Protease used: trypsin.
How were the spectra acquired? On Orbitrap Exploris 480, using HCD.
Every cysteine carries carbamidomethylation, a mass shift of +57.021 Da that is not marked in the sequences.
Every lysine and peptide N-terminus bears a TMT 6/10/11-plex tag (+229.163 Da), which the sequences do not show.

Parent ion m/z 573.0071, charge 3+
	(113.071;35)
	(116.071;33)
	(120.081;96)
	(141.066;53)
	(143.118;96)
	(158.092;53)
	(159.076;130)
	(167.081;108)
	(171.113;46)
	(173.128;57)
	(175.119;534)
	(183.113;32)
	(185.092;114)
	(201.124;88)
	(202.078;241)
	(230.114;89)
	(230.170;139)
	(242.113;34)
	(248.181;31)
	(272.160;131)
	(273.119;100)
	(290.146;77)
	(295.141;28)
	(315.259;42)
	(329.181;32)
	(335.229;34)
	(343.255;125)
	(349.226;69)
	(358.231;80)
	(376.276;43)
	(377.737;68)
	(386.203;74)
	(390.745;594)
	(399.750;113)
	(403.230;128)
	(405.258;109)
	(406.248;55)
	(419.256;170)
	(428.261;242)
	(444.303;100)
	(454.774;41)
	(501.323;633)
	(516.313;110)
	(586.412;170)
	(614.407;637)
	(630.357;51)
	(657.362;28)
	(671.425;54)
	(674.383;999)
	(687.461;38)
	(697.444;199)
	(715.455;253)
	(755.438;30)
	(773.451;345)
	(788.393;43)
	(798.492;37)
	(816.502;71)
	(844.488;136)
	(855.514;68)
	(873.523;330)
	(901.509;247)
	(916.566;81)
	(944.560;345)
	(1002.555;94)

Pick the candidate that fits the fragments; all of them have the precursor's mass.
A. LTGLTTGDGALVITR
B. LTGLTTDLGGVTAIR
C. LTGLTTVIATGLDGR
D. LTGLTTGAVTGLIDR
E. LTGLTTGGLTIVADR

It's D: LTGLTTGAVTGLIDR.

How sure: 99%
Annotation: 141.066 int TG-H2O, 143.118 int GL-CO, 158.092 y1-NH3, 159.076 int TG, 171.113 int GL, 173.128 int VT-CO, 175.119 y1, 183.113 int VT-H2O, 201.124 int VT, 230.114 int TGA, 230.170 tag ion, 272.160 int TGL, 273.119 y2-NH3, 290.146 y2, 315.259 a1, 329.181 y6-NH3^2, 343.255 b1, 386.203 y3-NH3, 403.230 y3, 444.303 b2, 501.323 b3, 516.313 y4, 586.412 a4, 614.407 b4, 657.362 y6-NH3, 674.383 y6, 687.461 a5, 697.444 b5-H2O, 715.455 b5, 755.438 y7-H2O, 773.451 y7, 798.492 b6-H2O, 816.502 b6, 844.488 y8, 855.514 b7-H2O, 873.523 b7, 901.509 y9, 916.566 a8, 944.560 b8, 1002.555 y10